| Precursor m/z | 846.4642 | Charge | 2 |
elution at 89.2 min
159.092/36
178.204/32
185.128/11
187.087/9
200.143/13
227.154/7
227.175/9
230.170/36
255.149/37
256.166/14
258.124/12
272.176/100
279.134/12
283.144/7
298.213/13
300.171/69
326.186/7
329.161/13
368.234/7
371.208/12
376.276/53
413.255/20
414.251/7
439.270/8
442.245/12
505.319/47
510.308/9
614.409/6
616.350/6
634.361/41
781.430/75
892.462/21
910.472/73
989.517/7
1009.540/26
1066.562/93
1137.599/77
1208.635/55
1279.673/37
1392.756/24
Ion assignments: 272.176 (a2), 1066.562 (y7), 1137.599 (y8), 781.430 (y4), 910.472 (y5), 300.171 (b2), 1208.635 (y9), 376.276 (y1), 505.319 (y2), 634.361 (y3), 1279.673 (y10), 230.170 (tag ion), 159.092 (Imm-W), 1009.540 (y6), 1392.756 (y11), 892.462 (y5-18), 413.255 (b3), 256.166 (internal-LAA), 298.213 (internal-LLA), 185.128 (internal-LA), 227.175 (internal-LL), 616.350 (y3-18)
Leading candidate: WLLAAAGVEFEEK(+229.16)
Match confidence: 0.99
Modifications: a TMT 6/10/11-plex tag on K13; Formula: C77[13C]4H123N16[15N]O22; Precursor error: +0.3 ppm; Share of listed intensity explained: 81%; Bonds covered: 11 of 12; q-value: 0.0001; Measured neutral mass: 1690.914 Da; Residues the ladder does not order: W1-L2

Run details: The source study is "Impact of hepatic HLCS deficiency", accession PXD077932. Organism of origin: Mus musculus. The digestion used trypsin. Note that the data were acquired on Orbitrap Fusion Lumos with HCD fragmentation.